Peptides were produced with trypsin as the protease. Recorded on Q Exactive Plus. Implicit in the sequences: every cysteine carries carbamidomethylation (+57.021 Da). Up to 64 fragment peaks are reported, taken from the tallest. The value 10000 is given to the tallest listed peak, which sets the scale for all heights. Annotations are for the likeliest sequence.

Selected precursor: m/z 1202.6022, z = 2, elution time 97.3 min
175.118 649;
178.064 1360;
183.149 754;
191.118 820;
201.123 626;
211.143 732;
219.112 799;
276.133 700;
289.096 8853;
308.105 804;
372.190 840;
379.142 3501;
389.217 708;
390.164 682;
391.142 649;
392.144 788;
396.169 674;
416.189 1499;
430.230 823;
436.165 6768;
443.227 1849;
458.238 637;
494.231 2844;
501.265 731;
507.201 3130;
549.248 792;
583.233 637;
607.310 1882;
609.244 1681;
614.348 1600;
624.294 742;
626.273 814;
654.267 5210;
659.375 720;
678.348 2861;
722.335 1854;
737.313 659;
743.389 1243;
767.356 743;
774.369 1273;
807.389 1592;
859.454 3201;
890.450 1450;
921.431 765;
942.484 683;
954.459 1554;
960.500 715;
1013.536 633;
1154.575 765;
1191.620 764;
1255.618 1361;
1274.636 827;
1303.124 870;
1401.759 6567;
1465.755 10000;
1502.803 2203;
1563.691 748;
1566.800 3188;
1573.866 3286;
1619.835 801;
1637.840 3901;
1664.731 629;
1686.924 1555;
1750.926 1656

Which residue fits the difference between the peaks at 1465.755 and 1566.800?
Spacing 101.045 -> threonine (T), residue mass 101.048.

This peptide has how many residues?
It has 21 residues.

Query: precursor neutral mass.
The value is 2403.190 Da, the product of (m/z − 1.00728) and 2.

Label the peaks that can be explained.
494.23  y4
607.31  y5 +I
678.35  y6 +A
807.39  y7 +E
954.46  y8 +F
1154.58  y10 +SL
1255.62  y11 +T
1465.76  y13 +PI
1566.80  y14 +T
1637.84  y15 +A
1750.93  y16 +I
1013.54  y18++ +QF
219.11  b2 +AF
379.14  b3 +C
507.20  b4 +Q
654.27  b5 +F
767.36  b6 +I
430.23  y4-CH4SO
614.35  y6-CH4SO
743.39  y7-CH4SO
1191.62  y11-CH4SO
1401.76  y13-CH4SO
1502.80  y14-CH4SO
1619.84  y15-H2O
1686.92  y16-CH4SO
921.43  b8-H2O
191.12  a2
626.27  a5
183.15  int PI-CO
201.12  int SL
211.14  int PI
276.13  int QF
289.10  int CQ
308.11  int FC
389.22  int QFI
436.17  int FCQ
549.25  int CQFI
583.23  int FCQF
659.38  int PITSLF

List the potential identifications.
AFCQFIATPITSLFEAIM[Oxidation]AEK (0.99)

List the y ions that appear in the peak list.
y4, y5, y6, y7, y8, y10, y11, y13, y14, y15, y16 and y18.

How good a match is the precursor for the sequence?
Error +1.8 ppm vs. calculated m/z 1202.6000.

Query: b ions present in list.
b2, b3, b4, b5 and b6.

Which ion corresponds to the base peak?
The peak at m/z 1465.755 belongs to y13, i.e. the last 13 residues (PITSLFEAIMAEK), charge 1+.